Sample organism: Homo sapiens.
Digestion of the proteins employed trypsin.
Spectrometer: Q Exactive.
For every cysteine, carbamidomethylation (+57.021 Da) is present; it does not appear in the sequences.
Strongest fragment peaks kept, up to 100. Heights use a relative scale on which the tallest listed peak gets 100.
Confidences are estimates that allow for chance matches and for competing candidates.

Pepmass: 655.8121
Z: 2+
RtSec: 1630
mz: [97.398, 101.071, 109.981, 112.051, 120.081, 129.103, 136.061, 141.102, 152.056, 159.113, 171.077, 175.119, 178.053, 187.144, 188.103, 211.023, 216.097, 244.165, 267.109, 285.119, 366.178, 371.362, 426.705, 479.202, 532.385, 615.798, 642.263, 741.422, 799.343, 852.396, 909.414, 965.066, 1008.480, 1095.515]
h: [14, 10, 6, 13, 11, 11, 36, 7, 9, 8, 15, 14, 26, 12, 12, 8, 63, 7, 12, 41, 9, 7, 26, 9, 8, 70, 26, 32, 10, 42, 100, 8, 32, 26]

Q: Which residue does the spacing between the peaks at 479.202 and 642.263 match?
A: Observed 163.061, residue mass 163.063, matched to tyrosine (Y).

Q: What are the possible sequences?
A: NTSVGPLYSGCR [99%]

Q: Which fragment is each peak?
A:
175.12	y1
479.20	y4
642.26	y5
852.40	y7
426.71	y7^2+
909.41	y8
1008.48	y9
1095.52	y10
216.10	b2
285.12	b3-H2O
188.10	a2